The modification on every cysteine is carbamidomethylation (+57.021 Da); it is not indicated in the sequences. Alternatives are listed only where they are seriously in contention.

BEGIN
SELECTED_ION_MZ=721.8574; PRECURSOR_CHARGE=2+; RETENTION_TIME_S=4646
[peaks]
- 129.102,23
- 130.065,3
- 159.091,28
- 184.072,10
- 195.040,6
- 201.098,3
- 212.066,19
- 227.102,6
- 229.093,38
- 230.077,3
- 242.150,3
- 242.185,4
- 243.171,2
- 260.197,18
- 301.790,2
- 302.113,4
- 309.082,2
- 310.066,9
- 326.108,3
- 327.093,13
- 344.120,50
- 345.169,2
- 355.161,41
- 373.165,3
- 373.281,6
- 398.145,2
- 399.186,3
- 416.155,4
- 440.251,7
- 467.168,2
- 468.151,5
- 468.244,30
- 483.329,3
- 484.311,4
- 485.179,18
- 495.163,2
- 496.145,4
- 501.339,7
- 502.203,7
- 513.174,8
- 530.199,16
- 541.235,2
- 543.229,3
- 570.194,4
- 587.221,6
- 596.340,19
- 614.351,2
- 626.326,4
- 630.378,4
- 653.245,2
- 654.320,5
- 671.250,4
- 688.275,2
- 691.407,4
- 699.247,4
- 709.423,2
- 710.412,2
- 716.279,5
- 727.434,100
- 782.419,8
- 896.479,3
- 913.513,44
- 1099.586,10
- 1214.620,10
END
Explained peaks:
y(2): 260.197
y(3): 373.281
y(4): 501.339
y(5): 630.378
y(6): 727.434
y(7): 913.513
y(8): 1099.586
y(9): 1214.620
b(2): 229.093
b(3): 344.120
b(4): 530.199
b(5): 716.279
y(2)-H2O: 242.185
y(2)-NH3: 243.171
y(4)-H2O: 483.329
y(4)-NH3: 484.311
y(6)-H2O: 709.423
y(6)-NH3: 710.412
y(7)-NH3: 896.479
b(2)-NH3: 212.066
b(3)-H2O: 326.108
b(3)-NH3: 327.093
b(4)-NH3: 513.174
b(5)-NH3: 699.247
a(2): 201.098
a(4): 502.203
internal PE: 227.102
internal ND: 230.077
internal QL: 242.150
internal DW: 302.113
internal WW-CO: 345.169
internal PEQ: 355.161
internal WW: 373.165
internal NDW: 416.155
internal PEQL: 468.244
internal PEQLK: 596.340
imm W: 159.091
Proposed peptide: NNDWWPEQLKL
Match probability: 99%
Modified residues: none
Formula: C67H95N17O19
Monoisotopic mass: 1441.6990 Da
Error: +0.9 ppm
Matched intensity: 79%
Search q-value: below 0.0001
Protein match: Catalase-peroxidase (katG, A0A8S8ZXI8)
Position in protein: 18-28
Measured neutral mass: 1441.700 Da
Peptide ends: one end was not made by the enzyme
Residues the ladder does not order: K10-L11

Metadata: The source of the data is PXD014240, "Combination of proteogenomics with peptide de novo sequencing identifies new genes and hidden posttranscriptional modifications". The sample is from Sordaria macrospora. Experimental condition: strain: R19027 (wild type); genotype: wild type; genome: PRJNA391581; material: mycelium; time: 7 days; medium: BMM liquid medium; method: trypsin digestion, pH 8. Proteins were digested with trypsin.